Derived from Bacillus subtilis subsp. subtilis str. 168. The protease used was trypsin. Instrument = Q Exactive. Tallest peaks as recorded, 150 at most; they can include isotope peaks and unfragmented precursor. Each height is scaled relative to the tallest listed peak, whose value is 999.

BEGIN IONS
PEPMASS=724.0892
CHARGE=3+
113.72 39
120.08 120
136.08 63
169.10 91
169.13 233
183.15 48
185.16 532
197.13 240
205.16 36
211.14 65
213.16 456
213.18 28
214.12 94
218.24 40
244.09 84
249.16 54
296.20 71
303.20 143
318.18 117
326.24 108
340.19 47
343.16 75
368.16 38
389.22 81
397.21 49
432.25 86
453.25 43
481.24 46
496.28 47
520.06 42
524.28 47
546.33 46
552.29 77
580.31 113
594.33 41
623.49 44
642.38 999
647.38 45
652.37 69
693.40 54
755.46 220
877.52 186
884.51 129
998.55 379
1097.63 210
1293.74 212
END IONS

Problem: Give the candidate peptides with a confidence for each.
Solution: LVIYGFLAPVVNELPIEGVK
Confidence: 99%

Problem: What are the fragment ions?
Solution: Imm-F 120.08, Imm-Y 136.08, internal-AP 169.10, internal-PV-CO 169.13, internal-LP-CO 183.15, a2 185.16, internal-PV 197.13, internal-LP 211.14, b2 213.16, internal-VN 214.12, internal-NE 244.09, y3 303.20, internal-GFL 318.18, b3 326.24, internal-ELP 340.19, internal-VNE 343.16, internal-YGF 368.16, internal-PIEG 397.21, y4 432.25, internal-IYGF 481.24, b5 546.33, y6 642.38, y12++ 647.38, internal-PVVNEL 652.37, b6 693.40, y7 755.46, b8 877.52, y8 884.51, y9 998.55, y10 1097.63, y12 1293.74

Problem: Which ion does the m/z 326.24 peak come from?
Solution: The ion at m/z 326.24 is b3, corresponding to the first 3 residues (LVI), charge 1+.

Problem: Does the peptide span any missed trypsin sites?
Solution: No, none.

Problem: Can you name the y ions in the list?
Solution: y3, y4, y6, y7, y8, y9, y10 and y12.